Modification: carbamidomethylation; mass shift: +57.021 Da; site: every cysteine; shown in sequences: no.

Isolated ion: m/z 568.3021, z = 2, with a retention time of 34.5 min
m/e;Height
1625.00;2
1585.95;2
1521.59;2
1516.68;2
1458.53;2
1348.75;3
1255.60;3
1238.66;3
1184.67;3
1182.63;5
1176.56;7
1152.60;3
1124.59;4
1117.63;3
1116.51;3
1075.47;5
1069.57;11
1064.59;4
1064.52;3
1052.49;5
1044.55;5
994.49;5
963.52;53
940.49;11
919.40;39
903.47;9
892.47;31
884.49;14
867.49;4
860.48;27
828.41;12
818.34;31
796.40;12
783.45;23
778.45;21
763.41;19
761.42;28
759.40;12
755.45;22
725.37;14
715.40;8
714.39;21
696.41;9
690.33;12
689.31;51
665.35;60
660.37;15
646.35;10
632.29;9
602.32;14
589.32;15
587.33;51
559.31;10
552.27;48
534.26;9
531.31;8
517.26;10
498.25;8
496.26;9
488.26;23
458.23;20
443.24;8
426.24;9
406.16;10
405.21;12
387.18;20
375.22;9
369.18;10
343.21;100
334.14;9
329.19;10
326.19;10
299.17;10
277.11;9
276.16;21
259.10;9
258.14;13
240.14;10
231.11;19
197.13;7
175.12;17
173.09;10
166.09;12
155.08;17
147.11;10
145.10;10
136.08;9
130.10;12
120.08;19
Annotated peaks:
147.11	y1 +K
276.16	y2 +E
405.21	y3 +E
552.27	y4 +F
665.35	y5 +I
778.45	y6 +L
892.47	y7 +N
963.52	y8 +A
173.09	b2 +AT
258.14	y2-H2O
387.18	y3-H2O
534.26	y4-H2O
761.42	y6-NH3
155.08	b2-H2O
714.39	b7-NH3
145.10	a2
559.31	precursor-H2O 2+
406.16	internal FEE
120.08	imm F
Candidates, best first:
1. ATANLIFEEK (confident)
Modifications: none
Formula: C51H82N12O17
Theoretical neutral mass: 1134.5921 Da
Precursor error: -2.1 ppm
Matched intensity: 33%
Bonds covered: 8 of 9
Order not shown by the fragments: A1-T2

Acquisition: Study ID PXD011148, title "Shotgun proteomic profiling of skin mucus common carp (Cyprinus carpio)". Sample from Cyprinus carpio. Mucus solubilized in urea/thiourea/CHAPS lysis buffer, sonicated; 1D SDS-PAGE, silver staining, in-gel trypsin digestion; nano-LC on a 25 cm PepMap C18 column, TripleTOF 5600+ with IDA library runs and SWATH quantification. The sample: material: skin mucus; treatment: non-exposed control; group: non-exposed control. Proteolytic enzyme: trypsin. Instrument used: TripleTOF 5600.